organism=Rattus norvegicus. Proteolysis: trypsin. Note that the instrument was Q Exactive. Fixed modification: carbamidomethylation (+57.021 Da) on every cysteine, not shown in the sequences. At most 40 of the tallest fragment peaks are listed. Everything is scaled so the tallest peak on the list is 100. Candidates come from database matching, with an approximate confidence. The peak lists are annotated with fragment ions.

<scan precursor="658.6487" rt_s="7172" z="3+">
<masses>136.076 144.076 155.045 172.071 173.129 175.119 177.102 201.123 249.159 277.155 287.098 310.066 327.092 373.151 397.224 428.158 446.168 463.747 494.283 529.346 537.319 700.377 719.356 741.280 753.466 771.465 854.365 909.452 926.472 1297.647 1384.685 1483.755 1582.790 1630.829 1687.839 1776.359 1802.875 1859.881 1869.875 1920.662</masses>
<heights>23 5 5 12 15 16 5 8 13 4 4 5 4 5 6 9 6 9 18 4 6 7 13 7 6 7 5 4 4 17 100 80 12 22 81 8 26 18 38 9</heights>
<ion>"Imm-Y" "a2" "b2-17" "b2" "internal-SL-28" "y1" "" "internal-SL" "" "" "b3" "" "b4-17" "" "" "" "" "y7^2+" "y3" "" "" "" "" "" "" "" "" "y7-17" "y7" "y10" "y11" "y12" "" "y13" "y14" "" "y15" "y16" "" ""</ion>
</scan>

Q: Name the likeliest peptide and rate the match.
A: NGDGFVSLEEFLGDYRR
Assignment confidence: almost certain, 99%
Alternatives: nothing close

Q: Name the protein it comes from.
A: Reticulocalbin-2 (Rcn2, Q62703), residues 204 to 220.

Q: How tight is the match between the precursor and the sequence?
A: m/z (calc) = 658.6499; error = -1.8 ppm.

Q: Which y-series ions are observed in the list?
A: y1, y3, y7, y10, y11, y12, y13, y14, y15 and y16.